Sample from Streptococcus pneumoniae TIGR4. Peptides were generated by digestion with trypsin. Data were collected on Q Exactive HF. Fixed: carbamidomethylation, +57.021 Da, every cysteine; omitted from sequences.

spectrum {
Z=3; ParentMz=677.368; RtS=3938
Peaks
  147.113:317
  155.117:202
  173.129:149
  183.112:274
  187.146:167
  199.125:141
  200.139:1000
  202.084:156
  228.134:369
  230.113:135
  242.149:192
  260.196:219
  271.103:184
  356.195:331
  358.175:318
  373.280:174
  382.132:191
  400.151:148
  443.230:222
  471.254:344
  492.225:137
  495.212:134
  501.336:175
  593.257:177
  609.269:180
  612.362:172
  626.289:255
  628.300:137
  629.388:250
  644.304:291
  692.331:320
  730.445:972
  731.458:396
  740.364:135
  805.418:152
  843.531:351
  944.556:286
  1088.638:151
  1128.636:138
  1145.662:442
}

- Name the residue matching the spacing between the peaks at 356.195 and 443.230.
  The gap equals 87.035 and corresponds to serine (S), which has a residue mass of 87.032.

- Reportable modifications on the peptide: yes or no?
  None to report.

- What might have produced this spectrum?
  NLQSNSLQGGSTLTQQLIK
Confidence: 99%

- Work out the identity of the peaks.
    200.139 a2
  730.445 y6
  1145.662 y11
  228.134 b2
  843.531 y7
  471.254 internal LTQQ
  356.195 b3
  358.175 internal TQQ
  147.113 y1
  644.304 b6
  626.289 b6-H2O
  629.388 y5
  443.230 b4
  260.196 y2
  242.149 internal LQ
  501.336 y4
  373.280 y3
  612.362 y5-NH3
  187.146 y3++
  202.084 internal SN
  1088.638 y10
  1128.636 y11-NH3
  230.113 internal TQ
  740.364 b7-NH3